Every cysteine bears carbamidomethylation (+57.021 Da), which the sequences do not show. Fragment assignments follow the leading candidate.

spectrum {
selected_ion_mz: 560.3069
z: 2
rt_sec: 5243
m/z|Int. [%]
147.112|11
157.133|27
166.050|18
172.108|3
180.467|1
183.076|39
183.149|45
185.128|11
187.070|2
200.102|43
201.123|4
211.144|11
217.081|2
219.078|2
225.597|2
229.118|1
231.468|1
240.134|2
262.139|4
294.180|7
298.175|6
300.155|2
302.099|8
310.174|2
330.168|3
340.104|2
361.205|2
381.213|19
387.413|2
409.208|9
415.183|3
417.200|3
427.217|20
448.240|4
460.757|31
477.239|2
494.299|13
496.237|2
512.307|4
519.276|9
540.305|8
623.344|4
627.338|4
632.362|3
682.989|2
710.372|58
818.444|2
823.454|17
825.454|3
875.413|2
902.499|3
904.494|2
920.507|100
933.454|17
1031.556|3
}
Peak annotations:
y(1): 147.112
a(2): 172.108
b(2)-NH3: 183.076
int PI-CO: 183.149
b(2): 200.102
int IS: 201.123
int PI: 211.144
int SE: 217.081
y(2): 294.180
int PIS: 298.175
int ISE: 330.168
y(3): 381.213
int SEIS: 417.200
int PISE: 427.217
y(8)(2+): 460.757
y(4): 494.299
int PISEI: 540.305
y(5): 623.344
int PISEIS: 627.338
y(6): 710.372
y(7): 823.454
y(8)-H2O: 902.499
y(8): 920.507
Candidates, best first:
- AQPISEISFK | 0.99
Chemical formula: C51H82N12O16
Theoretical neutral mass: 1118.5972 Da
Precursor mass error: +1.8 ppm
Backbone bonds with an ion: 8 of 9
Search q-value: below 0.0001
Protein match: Aspartokinase (B9G79_17620, A0A1Z3NCS1)
Residues: 248-257
Protein's organism: Bdellovibrio bacteriovorus
Precursor neutral mass: 1118.599 Da
Stretches of unproven order: A1-Q2

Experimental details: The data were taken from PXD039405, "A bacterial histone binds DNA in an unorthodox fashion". The sample: organism: Bdellovibrio bacteriovorus; material: cells; extract: whole cell extract; method: Q Exactive, HCD, 120 min gradient. Proteins were cut into peptides with trypsin. Fragmentation used: HCD.